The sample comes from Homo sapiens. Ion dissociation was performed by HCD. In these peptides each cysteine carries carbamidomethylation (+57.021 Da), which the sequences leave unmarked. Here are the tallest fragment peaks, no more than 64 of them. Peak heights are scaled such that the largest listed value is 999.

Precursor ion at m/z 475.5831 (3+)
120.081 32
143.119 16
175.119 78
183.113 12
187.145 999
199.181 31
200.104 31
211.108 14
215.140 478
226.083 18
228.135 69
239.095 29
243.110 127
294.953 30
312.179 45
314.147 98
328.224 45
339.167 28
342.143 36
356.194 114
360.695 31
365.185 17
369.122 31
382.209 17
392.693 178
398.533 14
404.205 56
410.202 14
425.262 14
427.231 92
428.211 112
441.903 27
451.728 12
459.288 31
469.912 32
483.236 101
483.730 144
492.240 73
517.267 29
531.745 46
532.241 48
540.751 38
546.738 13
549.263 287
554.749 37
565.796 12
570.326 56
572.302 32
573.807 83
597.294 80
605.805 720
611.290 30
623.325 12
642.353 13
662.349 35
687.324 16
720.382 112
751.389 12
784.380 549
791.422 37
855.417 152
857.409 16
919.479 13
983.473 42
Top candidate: TLLNQAPDM[+15.9949]LHR [99%]
Formula: C60H101N19O19S
Monoisotopic mass: 1423.7242 Da
Precursor error: +2.3 ppm
Bonds covered: 11 of 11
Residues the ladder does not order: none
Assignments: [(187.145, "a2"), (605.805, "y10 2+"), (784.380, "y6"), (215.140, "b2"), (549.263, "y9 2+"), (392.693, "y6 2+"), (855.417, "y7"), (483.730, "y8-NH3 2+"), (243.110, "internal-NQ"), (356.194, "internal-LNQ"), (720.382, "y6-CH4SO"), (428.211, "y7 2+"), (483.236, "y8-H2O 2+"), (314.147, "internal-NQA"), (427.231, "internal-LNQA"), (573.807, "y10-CH4SO 2+"), (597.294, "y10-NH3 2+"), (175.119, "y1"), (492.240, "y8 2+"), (228.135, "internal-LN"), (404.205, "y10 3+"), (570.326, "b5"), (328.224, "b3"), (312.179, "y2"), (983.473, "y8"), (540.751, "y9-NH3 2+"), (791.422, "y7-CH4SO"), (662.349, "y11 2+"), (572.302, "y4"), (469.912, "precursor-NH3 3+"), (360.695, "y6-CH4SO 2+"), (200.104, "internal-QA"), (517.267, "y9-CH4SO 2+"), (441.903, "y11 3+"), (687.324, "y5"), (425.262, "y3"), (919.479, "y8-CH4SO"), (623.325, "y5-CH4SO")]